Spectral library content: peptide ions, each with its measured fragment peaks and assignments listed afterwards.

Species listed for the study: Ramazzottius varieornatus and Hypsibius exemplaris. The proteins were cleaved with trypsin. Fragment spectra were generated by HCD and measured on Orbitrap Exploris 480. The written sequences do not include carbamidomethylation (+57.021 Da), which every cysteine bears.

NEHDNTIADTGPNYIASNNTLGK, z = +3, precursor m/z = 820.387
<pre>
- 183.415 / 1185
- 204.086 / 1169
- 204.136 / 1536 [y_2]
- 212.103 / 1292 [PN internal]
- 269.125 / 1396 [GPN internal]
- 353.567 / 1207
- 375.166 / 2275 [PNY internal]
- 646.344 / 1542 [y_6]
- 690.833 / 1474
- 693.259 / 1649 [b_6-H2O]
- 711.267 / 1905 [b_6]
- 733.384 / 4251 [y_7]
- 763.317 / 2362 [b_14-NH3^2+]
- 804.419 / 10000 [y_8]
- 806.352 / 2293 [b_7-H2O]
- 824.355 / 4155 [b_7]
- 895.395 / 2511 [b_8]
- 917.503 / 5556 [y_9]
- 1010.420 / 2653 [b_9]
- 1080.562 / 2807 [y_10]
- 1093.461 / 1631 [b_10-H2O]
- 1111.469 / 1918 [b_10]
- 1150.498 / 1539 [b_11-H2O]
- 1168.491 / 2739 [b_11]
- 1261.598 / 1726
- 1447.696 / 1359
- 2439.879 / 1529
</pre>
Probability correct: 0.99

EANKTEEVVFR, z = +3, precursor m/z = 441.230
<pre>
- 155.082 / 1569
- 158.092 / 488 [y_1-NH3]
- 171.149 / 443
- 173.092 / 1241 [a_2]
- 175.119 / 2760 [y_1]
- 183.077 / 943 [b_2-H2O]
- 183.112 / 419
- 202.107 / 677
- 209.092 / 564
- 211.131 / 695 [y_3^2+]
- 226.119 / 1562
- 241.124 / 448
- 243.146 / 498 [NK internal]
- 284.186 / 629
- 297.120 / 481 [b_3-H2O]
- 305.161 / 1511 [y_2-NH3]
- 322.187 / 5887 [y_2]
- 384.735 / 1185
- 408.189 / 660
- 421.256 / 10000 [y_3]
- 425.215 / 773 [b_4-H2O]
- 464.225 / 438
- 490.244 / 698
- 491.226 / 637
- 508.254 / 737
- 509.244 / 682
- 520.324 / 4127 [y_4]
- 526.261 / 1333 [b_5-H2O]
- 631.359 / 518 [y_5-H2O]
- 637.297 / 540
- 638.285 / 463
- 649.367 / 2787 [y_5]
- 655.304 / 1935 [b_6-H2O]
- 766.338 / 468
- 767.330 / 485
- 778.409 / 915 [y_6]
- 784.348 / 2047 [b_7-H2O]
- 802.366 / 538
- 861.448 / 498 [y_7-H2O]
- 879.457 / 1581 [y_7]
</pre>
Probability correct: 0.99

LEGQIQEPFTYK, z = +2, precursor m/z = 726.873
<pre>
- 169.060 / 1205
- 186.088 / 4131 [GQ internal]
- 197.129 / 892
- 215.139 / 7646 [a_2]
- 242.150 / 1039 [QI internal]
- 243.134 / 6816 [b_2]
- 254.153 / 866
- 258.107 / 1168 [QE internal]
- 297.120 / 2133 [EGQ-H2O internal]
- 299.171 / 905 [GQI internal]
- 300.155 / 1065 [b_3]
- 310.177 / 1890 [y_2]
- 315.131 / 2269 [EGQ internal]
- 317.182 / 1187
- 328.172 / 889
- 363.167 / 647
- 365.183 / 836
- 411.227 / 1255 [y_3]
- 428.212 / 3281 [b_4]
- 430.275 / 1082
- 500.283 / 838
- 568.292 / 1136 [y_9-H2O^2+]
- 571.318 / 1384
- 655.222 / 1006
- 655.347 / 10000 [y_5]
- 705.836 / 653
- 718.363 / 853 [prec-NH3^2+]
- 766.370 / 1626 [y_6-H2O]
- 784.388 / 4949 [y_6]
- 894.441 / 1146 [y_7-H2O]
- 895.419 / 3572 [y_7-NH3]
- 912.448 / 6504 [y_7]
- 952.477 / 797
- 1025.530 / 6509 [y_8]
- 1067.494 / 1415
- 1118.494 / 1064
- 1182.503 / 1285
- 1210.607 / 7847 [y_10]
- 1211.592 / 3220
- 1339.648 / 936 [y_11]
</pre>
Probability correct: 0.99